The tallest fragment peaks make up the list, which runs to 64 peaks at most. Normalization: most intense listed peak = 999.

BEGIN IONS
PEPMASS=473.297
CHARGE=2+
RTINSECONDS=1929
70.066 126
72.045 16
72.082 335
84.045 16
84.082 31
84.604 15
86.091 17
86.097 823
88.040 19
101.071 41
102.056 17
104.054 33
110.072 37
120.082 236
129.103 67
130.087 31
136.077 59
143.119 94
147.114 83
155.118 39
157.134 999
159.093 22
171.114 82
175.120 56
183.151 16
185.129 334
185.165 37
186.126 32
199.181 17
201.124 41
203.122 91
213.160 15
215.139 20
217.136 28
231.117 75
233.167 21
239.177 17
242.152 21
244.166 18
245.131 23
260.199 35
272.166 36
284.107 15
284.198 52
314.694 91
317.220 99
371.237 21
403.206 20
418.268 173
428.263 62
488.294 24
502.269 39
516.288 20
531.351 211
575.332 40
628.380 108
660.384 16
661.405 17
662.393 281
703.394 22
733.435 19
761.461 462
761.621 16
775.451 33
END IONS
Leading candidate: AIVMLTGLK
Estimated probability: 0.99
Molecular formula: C43H80N10O11S
Cleavages seen: 7 of 8
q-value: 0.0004
Order not shown by the fragments: A1-I2
Peak labels: 72.082 -> Imm-V, 84.082 -> Imm-K-NH3, 86.097 -> Imm-L/I, 104.054 -> Imm-M, 129.103 -> y(1)-H2O, 130.087 -> y(1)-NH3, 143.119 -> internal-GL-CO, 147.114 -> y(1), 157.134 -> a(2), 171.114 -> internal-GL, 185.129 -> b(2), 185.165 -> internal-IV-CO, 201.124 -> y(4)-NH3(2+), 203.122 -> internal-VM-CO, 213.160 -> internal-IV, 215.139 -> internal-LT, 217.136 -> internal-ML-CO, 231.117 -> internal-VM, 245.131 -> internal-ML, 260.199 -> y(2), 284.198 -> b(3), 317.220 -> y(3), 403.206 -> internal-MLTG, 418.268 -> y(4), 531.351 -> y(5), 662.393 -> y(6), 761.461 -> y(7)

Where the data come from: The sample analysed here came from Equus caballus. Alcian Blue precipitation of mucus from cell-free BALF, resolubilisation, dialysis, FASP with Lys-C/trypsin digestion, C18 StageTip desalting; nano-LC (PepMap C18, 50 cm) on Q Exactive HF, data-dependent top-15, label-free quantification. The sample: material: airway mucus from bronchoalveolar lavage fluid; extract: Alcian Blue precipitated mucus pellet, FASP tryptic digest. Enzyme: trypsin. Recorded with HCD fragmentation (instrument: Q Exactive HF).